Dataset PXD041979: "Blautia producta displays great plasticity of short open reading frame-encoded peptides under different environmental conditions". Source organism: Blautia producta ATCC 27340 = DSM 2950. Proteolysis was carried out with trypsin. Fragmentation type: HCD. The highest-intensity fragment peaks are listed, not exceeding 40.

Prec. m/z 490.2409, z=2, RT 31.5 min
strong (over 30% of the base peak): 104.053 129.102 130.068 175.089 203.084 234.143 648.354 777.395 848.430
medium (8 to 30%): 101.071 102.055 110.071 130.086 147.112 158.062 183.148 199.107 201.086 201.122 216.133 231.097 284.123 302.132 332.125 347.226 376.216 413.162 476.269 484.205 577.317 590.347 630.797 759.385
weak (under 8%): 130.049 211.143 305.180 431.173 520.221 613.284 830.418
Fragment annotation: 147.11 (y1 +K) | 234.14 (y2 +S) | 347.23 (y3 +L) | 476.27 (y4 +E) | 577.32 (y5 +T) | 648.35 (y6 +A) | 777.40 (y7 +E) | 848.43 (y8 +A) | 203.08 (b2 +MA) | 332.13 (b3 +E) | 129.10 (y1-H2O) | 130.09 (y1-NH3) | 216.13 (y2-H2O) | 759.39 (y7-H2O) | 830.42 (y8-H2O) | 175.09 (a2) | 201.09 (int(AE)) | 201.12 (int(LS)) | 231.10 (int(TE)) | 284.12 (int(EAT-H2O)) | 302.13 (int(EAT)) | 431.17 (int(EATE)) | 102.06 (Imm-E) | 104.05 (Imm-M)
Proposed peptides:
- MAEATELSK - high
Formula: C40H70N10O16S
Calculated mass: 978.4692 Da
Precursor mass error: -2.0 ppm
Matched intensity: 79%
Bond coverage: 8 of 8
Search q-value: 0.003
Peptide ends: one end was not made by the enzyme
Residues whose order the peaks leave open: none